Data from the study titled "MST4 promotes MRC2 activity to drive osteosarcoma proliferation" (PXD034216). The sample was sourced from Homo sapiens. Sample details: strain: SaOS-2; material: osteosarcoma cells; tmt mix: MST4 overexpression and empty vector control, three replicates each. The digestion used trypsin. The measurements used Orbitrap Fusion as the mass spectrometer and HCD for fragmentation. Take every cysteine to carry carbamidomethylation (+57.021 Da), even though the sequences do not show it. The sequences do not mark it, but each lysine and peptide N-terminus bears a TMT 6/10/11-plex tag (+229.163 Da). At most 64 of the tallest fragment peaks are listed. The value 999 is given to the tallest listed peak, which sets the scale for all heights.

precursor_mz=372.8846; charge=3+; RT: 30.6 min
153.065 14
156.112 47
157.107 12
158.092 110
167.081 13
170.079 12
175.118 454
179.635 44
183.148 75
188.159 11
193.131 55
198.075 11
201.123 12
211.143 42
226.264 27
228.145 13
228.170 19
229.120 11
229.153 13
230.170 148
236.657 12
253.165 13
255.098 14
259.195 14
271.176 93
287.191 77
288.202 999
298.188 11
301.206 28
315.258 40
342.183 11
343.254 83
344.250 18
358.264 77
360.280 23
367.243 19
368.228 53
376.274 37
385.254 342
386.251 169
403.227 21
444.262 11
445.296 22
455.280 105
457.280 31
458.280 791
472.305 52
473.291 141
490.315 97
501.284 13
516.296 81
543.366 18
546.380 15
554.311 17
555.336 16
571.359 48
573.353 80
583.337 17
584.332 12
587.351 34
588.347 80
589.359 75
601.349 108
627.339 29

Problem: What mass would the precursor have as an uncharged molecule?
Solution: 1115.632 Da, obtained as 3 × (m/z − 1.00728).

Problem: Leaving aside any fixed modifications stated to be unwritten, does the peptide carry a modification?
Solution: No, there is none to report.

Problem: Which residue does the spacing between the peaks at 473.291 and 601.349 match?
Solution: Gap 128.058: glutamine (Q), residue mass 128.059.

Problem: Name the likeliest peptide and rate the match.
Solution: GVSQMPLR (confidence 0.98)

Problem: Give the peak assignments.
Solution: y1-H2O (157.107), y1-NH3 (158.092), y1 (175.118), int. PL-CO (183.148), y3²⁺ (193.131), int. PL (211.143), whole tag (230.170), a1 (259.195), y2-NH3 (271.176), b1 (287.191), y2 (288.202), int. MPL (342.183), a2 (358.264), y3-H2O (367.243), y3-NH3 (368.228), y3 (385.254), a3 (445.296), b3-H2O (455.280), b3 (473.291), y4 (516.296), a4 (573.353), b4-H2O (583.337), b4 (601.349)

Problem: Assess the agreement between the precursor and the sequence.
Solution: Taking 372.8847 as the calculated m/z, the error equals -0.4 ppm.

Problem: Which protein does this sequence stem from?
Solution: Bifunctional purine biosynthesis protein ATIC (ATIC, P31939), residues 200 to 207.

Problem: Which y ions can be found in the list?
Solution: y1, y2, y3 and y4.

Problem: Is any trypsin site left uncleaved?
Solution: No, none.